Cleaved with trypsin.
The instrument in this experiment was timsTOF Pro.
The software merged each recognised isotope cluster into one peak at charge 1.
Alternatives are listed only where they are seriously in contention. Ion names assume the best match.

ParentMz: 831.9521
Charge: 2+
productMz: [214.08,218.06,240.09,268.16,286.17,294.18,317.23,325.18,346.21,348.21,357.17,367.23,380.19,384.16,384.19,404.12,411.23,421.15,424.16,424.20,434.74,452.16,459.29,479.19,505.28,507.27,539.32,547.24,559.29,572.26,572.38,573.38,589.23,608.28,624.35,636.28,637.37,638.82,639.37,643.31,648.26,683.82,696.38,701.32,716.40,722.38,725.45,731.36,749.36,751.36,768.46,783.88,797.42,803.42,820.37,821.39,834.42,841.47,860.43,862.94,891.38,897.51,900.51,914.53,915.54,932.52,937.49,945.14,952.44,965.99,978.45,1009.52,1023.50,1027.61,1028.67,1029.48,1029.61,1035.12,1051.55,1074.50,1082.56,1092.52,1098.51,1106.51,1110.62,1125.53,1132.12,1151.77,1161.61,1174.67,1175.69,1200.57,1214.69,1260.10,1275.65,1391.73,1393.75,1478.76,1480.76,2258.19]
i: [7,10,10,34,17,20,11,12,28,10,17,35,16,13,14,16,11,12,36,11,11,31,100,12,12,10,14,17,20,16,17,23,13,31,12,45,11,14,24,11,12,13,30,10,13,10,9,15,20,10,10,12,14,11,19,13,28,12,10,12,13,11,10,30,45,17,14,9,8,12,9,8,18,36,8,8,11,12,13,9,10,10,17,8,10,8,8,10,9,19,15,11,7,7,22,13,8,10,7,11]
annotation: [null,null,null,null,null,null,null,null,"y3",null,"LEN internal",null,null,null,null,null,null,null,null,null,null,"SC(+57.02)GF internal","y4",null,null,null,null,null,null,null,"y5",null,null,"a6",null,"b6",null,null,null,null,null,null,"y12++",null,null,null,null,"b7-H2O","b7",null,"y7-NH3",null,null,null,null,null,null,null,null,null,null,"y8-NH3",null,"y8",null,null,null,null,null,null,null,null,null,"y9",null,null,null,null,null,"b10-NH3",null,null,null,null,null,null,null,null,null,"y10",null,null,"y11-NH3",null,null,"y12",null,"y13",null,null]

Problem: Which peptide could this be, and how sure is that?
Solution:
* LASC(+57.02)GFLENVILAQK [firm, 99%]

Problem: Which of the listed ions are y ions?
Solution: y3, y4, y5, y8, y9, y10, y12 and y13.

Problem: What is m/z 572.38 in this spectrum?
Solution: Peak at m/z 572.38, assigned y5: the last 5 residues (ILAQK), charge 1+.

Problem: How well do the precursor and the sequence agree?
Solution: Error in ppm: +5.2 (calculated m/z 831.9478).

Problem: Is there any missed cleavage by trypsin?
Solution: It has none.